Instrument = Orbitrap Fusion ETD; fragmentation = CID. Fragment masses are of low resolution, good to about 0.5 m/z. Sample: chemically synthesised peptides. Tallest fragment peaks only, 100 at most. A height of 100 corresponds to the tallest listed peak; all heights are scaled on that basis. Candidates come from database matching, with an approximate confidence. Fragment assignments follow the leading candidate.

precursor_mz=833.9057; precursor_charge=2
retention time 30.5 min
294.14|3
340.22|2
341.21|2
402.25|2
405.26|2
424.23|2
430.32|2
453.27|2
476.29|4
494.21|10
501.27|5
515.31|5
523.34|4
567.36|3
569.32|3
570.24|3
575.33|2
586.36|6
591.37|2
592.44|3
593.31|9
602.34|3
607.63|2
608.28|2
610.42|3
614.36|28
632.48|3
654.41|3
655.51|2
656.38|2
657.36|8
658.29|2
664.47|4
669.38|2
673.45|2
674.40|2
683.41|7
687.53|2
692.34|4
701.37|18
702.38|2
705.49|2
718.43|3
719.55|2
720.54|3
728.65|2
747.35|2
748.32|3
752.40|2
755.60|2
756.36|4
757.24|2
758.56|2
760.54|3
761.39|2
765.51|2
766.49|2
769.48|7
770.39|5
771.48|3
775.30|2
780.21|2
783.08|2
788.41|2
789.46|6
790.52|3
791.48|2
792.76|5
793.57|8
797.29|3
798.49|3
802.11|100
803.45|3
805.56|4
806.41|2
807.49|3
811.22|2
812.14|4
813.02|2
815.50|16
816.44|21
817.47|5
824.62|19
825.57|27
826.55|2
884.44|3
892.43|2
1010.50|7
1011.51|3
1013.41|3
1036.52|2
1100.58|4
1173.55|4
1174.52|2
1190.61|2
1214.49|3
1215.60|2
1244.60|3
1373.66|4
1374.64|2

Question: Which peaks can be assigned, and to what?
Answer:
294.14	y2
453.27	b4
476.29	y4-18
494.21	y4
567.36	b5
654.41	b6
657.36	y5
658.29	y5 13C
756.36	y6
757.24	y6 13C
824.62	p-18(2+)
884.44	y7
1010.50	b9
1011.51	b9 13C
1013.41	y8
1100.58	y9
1173.55	b10
1174.52	b10 13C
1214.49	y10
1215.60	y10 13C
1244.60	b11
1373.66	b12
1374.64	b12 13C

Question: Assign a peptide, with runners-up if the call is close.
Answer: [-17.0265]-QVELNSEKVYAEM[+15.9949]K 0.99

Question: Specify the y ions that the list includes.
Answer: y2, y4, y5, y6, y7, y8, y9 and y10.